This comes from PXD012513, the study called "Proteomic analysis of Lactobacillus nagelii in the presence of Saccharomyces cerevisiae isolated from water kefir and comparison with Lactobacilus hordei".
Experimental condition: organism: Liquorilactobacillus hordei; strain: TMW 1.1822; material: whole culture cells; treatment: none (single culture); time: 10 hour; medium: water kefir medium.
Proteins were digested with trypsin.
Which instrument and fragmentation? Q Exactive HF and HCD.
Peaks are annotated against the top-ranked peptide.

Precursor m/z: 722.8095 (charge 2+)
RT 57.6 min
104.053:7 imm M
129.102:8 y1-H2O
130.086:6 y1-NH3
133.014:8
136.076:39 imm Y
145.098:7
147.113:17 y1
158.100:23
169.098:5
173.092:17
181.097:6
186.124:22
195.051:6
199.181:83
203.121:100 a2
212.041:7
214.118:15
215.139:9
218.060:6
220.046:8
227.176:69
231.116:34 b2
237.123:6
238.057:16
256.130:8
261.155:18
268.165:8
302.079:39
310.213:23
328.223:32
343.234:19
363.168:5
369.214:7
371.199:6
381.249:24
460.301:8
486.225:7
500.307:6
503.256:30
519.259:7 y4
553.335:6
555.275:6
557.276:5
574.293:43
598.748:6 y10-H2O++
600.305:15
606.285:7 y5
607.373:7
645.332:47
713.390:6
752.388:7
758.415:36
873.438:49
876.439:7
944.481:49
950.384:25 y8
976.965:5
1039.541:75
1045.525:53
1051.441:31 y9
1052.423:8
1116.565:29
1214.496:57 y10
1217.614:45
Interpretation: MVYTDDNSWDAK
ID confidence: 0.90
Precursor mass error: +4.7 ppm
Matched intensity: 25%
Backbone bonds with an ion: 6 of 11
From protein: Ribosomal-protein-alanine N-acetyltransferase (BSQ49_02960, A0A3Q8C8Y4)
Protein positions: 57-68
Species: Liquorilactobacillus hordei
Stretches of unproven order: M1-V2, D5-N7, W9-A11
Likely interfering peptide: LLTATADLAANQNK [z=2] - b2 at 227.176 | y2 at 261.155 | b3 at 328.223 | b5 at 500.307 | y4 at 503.256 | y5 at 574.293 | y6 at 645.332 | y7 at 758.415 | y8 at 873.438 | y9 at 944.481 | y10 at 1045.525 | y11 at 1116.565 | y12 at 1217.614